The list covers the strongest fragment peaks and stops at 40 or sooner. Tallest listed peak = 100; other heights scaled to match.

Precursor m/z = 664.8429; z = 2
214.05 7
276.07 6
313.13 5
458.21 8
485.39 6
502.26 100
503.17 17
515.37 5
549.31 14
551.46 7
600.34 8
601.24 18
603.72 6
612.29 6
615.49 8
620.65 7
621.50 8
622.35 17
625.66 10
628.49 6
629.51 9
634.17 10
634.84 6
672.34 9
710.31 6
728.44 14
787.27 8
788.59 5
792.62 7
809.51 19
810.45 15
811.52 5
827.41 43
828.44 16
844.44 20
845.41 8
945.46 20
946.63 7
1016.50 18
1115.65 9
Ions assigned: 276.07 is y2; 502.26 is y4; 601.24 is y5; 672.34 is y6; 787.27 is y7; 844.44 is y8; 945.46 is y9; 1016.50 is y10; 1115.65 is y11; 615.49 is y12++; 214.05 is b2; 313.13 is b3; 485.39 is b5; 728.44 is b8; 827.41 is b9; 549.31 is y11-H2O++; 710.31 is b8-H2O; 809.51 is b9-H2O; 503.17 is y4 M+1; 828.44 is b9 M+1; 845.41 is y8 M+1; 946.63 is y9 M+1
Interpretation: VNVATGDAVPETR
ID confidence: 99%
Modified residues: none; Error: -1.5 ppm; Matched intensity: 72%; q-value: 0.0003; Neutral mass: 1327.671 Da

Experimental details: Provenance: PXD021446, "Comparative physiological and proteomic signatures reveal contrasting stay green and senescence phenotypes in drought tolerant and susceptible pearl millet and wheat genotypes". Organisms in this study: Triticum aestivum and [Pennisetum] glaucum subsp. monodii. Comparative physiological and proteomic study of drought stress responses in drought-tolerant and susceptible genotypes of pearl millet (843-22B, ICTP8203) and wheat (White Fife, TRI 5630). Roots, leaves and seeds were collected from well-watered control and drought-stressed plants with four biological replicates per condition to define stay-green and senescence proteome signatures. Proteins were cut into peptides with trypsin. The mass spectrometer used was LTQ Orbitrap Elite, with CID as the fragmentation method. Low-resolution MS/MS; allow 0.5 m/z on fragment masses.